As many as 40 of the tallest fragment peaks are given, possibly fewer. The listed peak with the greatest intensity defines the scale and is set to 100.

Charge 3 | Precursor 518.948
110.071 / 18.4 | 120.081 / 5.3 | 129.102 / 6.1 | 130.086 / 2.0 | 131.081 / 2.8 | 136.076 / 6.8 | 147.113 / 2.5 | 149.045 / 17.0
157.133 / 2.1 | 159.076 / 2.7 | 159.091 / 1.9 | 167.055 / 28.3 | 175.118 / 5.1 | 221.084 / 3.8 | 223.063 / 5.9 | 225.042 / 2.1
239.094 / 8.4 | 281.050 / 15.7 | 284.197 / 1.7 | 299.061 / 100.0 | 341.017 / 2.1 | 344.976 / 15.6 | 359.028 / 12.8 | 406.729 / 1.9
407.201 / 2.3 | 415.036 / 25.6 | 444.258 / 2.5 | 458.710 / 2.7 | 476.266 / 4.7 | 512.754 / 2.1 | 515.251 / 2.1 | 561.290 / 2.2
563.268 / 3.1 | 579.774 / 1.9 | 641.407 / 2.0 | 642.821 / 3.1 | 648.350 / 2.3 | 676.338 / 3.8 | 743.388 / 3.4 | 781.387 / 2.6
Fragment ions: immonium W 159.091, y1 175.118, b6++ 406.729, y4 444.258, y7 743.388
Leading candidate: RRWEALPAMPTAR (90%)
PTMs: none
Monoisotopic mass: 1553.8249 Da
Matched intensity: 4%
Cleavages seen: 3 of 12
Source protein: Kelch domain-containing protein 8B (KLHDC8B, Q8IXV7)
Protein positions: 307-319
Protein's organism: Homo sapiens

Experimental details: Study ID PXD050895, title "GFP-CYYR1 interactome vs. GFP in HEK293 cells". The sample analysed here came from Homo sapiens. Sample conditions: strain: HEK293; material: cell lysate; extract: GFP-Trap affinity pull-down. The enzyme used for digestion was trypsin. Acquisition: HCD on Q Exactive HF-X.